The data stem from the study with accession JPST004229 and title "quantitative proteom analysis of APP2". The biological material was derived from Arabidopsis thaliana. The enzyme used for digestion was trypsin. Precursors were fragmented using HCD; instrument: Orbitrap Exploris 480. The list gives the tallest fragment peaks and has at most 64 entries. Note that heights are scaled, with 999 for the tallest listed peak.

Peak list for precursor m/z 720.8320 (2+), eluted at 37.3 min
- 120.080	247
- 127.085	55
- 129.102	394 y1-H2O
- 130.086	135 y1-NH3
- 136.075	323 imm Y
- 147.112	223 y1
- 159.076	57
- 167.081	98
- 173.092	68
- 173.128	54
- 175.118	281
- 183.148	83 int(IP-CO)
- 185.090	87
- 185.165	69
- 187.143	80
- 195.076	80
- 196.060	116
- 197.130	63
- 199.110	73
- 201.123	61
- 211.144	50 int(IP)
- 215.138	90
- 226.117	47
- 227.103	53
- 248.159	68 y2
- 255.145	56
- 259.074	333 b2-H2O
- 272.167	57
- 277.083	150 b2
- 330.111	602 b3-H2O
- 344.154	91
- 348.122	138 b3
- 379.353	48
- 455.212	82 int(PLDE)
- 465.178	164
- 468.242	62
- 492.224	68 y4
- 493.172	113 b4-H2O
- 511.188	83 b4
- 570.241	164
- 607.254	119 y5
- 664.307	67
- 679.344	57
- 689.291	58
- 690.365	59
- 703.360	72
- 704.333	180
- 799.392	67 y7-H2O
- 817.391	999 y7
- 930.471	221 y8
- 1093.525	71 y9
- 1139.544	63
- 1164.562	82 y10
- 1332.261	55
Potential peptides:
* EM(+15.99)AYIPLDEDTK [firm]
Elemental formula: C62H97N13O24S; Calculated monoisotopic mass: 1439.6490 Da; Matched intensity: 60%; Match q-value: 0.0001; Order not shown by the fragments: E1-M2, P6-L7, E9-D10